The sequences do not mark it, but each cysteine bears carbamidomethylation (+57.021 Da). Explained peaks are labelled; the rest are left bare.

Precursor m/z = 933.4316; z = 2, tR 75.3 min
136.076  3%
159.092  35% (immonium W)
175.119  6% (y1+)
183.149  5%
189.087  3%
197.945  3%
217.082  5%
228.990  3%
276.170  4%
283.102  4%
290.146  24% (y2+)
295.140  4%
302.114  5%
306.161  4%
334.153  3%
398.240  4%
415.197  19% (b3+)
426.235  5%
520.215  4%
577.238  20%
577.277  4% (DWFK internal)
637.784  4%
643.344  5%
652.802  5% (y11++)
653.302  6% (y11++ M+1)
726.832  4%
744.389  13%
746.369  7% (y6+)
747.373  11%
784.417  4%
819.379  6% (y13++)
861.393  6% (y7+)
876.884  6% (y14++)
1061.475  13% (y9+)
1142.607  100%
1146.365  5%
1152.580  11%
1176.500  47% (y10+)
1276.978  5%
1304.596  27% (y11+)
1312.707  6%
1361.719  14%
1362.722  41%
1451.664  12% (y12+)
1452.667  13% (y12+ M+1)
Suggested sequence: IDWFKDEADVLEDDR [very high]
PTMs: none
Elemental formula: C82H120N20O30
Monoisotopic mass: 1864.8479 Da
Mass error: +0.4 ppm
Share of listed intensity explained: 44%
Bonds covered: 10 of 14
Protein match: Titin (Ttn, A2ASS6)
Organism: Mus musculus
Observed mass: 1864.849 Da

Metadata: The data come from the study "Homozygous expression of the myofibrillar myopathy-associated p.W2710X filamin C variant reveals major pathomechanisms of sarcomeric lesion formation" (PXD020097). This sample is of Mus musculus origin. Recorded for this sample: material: soleus muscle fiber sarcoplasm, laser-microdissected; extract: tryptic digest. Protein cleavage by trypsin. MS used: Q Exactive.